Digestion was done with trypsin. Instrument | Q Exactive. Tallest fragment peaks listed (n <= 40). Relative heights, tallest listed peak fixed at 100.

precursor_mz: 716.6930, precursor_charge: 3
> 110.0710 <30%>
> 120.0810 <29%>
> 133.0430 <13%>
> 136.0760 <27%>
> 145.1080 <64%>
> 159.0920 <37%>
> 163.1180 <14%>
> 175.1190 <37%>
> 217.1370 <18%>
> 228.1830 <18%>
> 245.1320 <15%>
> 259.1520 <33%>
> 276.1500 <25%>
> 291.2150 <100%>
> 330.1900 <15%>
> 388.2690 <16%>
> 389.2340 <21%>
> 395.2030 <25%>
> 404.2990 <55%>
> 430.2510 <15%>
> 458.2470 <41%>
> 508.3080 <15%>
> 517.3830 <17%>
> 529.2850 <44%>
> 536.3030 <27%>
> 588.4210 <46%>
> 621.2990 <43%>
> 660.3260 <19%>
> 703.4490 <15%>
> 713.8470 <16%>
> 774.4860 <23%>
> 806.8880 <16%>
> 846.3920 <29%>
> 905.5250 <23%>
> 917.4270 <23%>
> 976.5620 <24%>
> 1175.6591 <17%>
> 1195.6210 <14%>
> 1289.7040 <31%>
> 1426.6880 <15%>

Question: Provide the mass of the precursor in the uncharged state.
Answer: It comes to 2147.057 Da, via (m/z − 1.00728) × 3.

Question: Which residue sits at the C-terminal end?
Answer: It is arginine (R).

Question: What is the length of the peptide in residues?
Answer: Its length is 15 residues.

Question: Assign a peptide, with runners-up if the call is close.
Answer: (itraq4)-MLFWAC(cam)STNK(itraq4)PEGYR (high)

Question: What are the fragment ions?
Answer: imm. F (120.08), imm. C(cam) (133.04), imm. Y (136.08), tag ion (145.11), imm. W (159.09), y1 (175.12), b1 (276.15), b2 (389.23), y3 (395.20), a3 (508.31), b3 (536.30), y5 (621.30), y11++ (713.85), y12++ (806.89), y9 (1195.62), y11 (1426.69)

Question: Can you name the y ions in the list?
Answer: y1, y3, y5, y9, y11 and y12.